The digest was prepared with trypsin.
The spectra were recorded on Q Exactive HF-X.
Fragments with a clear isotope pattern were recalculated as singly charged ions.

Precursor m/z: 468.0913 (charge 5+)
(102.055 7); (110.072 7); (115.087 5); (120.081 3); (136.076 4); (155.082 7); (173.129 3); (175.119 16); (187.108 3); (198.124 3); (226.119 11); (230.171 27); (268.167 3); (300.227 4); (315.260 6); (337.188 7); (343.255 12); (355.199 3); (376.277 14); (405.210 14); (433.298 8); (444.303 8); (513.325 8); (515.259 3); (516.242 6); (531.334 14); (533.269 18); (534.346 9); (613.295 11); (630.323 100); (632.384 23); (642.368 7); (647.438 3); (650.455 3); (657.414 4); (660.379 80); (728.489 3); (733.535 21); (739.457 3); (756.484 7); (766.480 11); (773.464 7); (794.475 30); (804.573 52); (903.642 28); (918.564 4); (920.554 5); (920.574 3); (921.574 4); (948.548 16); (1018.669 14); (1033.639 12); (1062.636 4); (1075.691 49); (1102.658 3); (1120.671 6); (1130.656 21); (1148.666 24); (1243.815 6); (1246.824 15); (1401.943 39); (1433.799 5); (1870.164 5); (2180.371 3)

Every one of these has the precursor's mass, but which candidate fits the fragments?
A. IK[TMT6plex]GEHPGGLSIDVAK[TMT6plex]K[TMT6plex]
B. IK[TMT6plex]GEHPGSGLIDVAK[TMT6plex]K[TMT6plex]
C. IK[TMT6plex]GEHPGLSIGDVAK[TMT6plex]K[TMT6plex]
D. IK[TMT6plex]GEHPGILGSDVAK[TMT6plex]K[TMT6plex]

The peptide is IK[TMT6plex]GEHPGLSIGDVAK[TMT6plex]K[TMT6plex] (C).

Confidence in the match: firm
Fragment matches:
| m/z | ion |
|---|---|
| 102.055 | Imm-E |
| 110.072 | Imm-H |
| 230.171 | cleaved tag |
| 268.167 | internal PGL |
| 355.199 | internal PGLS |
| 376.277 | y1+ |
| 657.414 | b4+ |
| 733.535 | y2+ |
| 766.480 | a5+ |
| 794.475 | b5+ |
| 804.573 | y3+ |
| 903.642 | y4+ |
| 920.554 | a7+ |
| 948.548 | b7+ |
| 1018.669 | y5+ |
| 1075.691 | y6+ |
| 1120.671 | a9+ |
| 1130.656 | b9-H2O+ |
| 1148.666 | b9+ |
| 1433.799 | b12+ |